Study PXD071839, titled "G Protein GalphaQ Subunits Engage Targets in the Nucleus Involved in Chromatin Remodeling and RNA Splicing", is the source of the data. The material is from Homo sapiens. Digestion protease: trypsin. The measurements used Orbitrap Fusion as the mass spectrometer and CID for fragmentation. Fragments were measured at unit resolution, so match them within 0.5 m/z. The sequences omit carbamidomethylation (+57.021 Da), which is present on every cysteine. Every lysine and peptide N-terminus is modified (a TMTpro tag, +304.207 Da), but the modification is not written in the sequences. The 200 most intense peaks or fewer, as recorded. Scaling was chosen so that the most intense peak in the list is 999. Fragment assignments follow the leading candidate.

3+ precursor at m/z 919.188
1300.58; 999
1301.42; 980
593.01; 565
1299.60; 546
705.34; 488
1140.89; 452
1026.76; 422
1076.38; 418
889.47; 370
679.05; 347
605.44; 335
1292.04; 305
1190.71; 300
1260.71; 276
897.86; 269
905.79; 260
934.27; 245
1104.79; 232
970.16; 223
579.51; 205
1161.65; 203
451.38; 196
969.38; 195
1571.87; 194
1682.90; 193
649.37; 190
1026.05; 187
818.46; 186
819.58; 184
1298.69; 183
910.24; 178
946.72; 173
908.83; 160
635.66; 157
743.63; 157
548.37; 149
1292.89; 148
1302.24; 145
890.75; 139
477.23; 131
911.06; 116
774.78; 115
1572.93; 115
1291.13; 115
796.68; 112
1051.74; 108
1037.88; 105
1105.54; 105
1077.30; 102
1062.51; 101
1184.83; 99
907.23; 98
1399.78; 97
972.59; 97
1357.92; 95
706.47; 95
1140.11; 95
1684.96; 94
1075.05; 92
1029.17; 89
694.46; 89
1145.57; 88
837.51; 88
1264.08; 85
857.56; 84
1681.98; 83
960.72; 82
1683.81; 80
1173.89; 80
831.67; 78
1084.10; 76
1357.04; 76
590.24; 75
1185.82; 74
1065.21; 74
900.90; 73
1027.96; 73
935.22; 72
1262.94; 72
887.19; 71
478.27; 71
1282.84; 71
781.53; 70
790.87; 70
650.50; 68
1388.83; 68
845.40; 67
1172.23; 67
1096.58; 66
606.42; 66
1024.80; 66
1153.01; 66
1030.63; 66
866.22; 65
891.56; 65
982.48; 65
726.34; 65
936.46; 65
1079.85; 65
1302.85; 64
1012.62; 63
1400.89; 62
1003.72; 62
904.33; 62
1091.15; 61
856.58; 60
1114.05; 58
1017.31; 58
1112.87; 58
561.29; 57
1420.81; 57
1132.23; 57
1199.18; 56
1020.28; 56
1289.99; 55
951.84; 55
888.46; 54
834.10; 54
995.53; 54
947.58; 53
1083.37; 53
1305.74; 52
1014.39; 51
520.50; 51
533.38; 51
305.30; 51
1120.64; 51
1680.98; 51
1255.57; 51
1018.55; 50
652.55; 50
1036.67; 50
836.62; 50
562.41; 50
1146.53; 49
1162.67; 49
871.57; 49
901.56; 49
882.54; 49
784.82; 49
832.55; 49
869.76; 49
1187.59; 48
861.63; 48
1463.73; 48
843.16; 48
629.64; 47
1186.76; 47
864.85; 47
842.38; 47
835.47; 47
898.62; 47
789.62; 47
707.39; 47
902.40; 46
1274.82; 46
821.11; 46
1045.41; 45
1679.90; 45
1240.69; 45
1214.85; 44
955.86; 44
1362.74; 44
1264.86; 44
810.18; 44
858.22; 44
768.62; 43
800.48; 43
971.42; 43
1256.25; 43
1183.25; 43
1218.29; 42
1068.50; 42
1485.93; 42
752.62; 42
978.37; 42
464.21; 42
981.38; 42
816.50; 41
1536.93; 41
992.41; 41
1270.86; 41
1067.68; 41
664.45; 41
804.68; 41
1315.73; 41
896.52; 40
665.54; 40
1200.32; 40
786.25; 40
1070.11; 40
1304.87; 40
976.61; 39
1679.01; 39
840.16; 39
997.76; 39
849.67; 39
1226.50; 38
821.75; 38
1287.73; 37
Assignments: 451.38 -> y1+; 548.37 -> y2+; 605.44 -> y3+; 1184.83 -> y5+; 593.01 -> y5++; 679.05 -> y7++; 1485.93 -> y8+; 743.63 -> y8++; 905.79 -> y11++; 934.27 -> y12++; 1026.05 -> y14++; 1140.11 -> y16++; 477.23 -> b2+; 705.34 -> b4+; 818.46 -> b5+; 889.47 -> b6+; 579.51 -> b9++; 1399.78 -> b11+; 1571.87 -> b13+; 1076.38 -> b15++; 1104.79 -> b16++; 960.72 -> y13-H2O++; 606.42 -> y3+ 13C; 706.47 -> b4+ 13C; 1185.82 -> y5+ 13C; 1400.89 -> b11+ 13C; 1572.93 -> b13+ 13C
Peptide call: GDLDIAGPNLEGDFKGPK
Match confidence: 0.99
Other contenders: none close
Modified residues: only the fixed ones
Molecular formula: C105[13C]21H202N24[15N]6O37
Monoisotopic mass: 2754.5374 Da
Share of listed intensity explained: 26%
Taxon: Homo sapiens
Neutral mass: 2754.542 Da
Order not shown by the fragments: G1-D2, L3-D4, P8-N9, G12-D13, F14-K15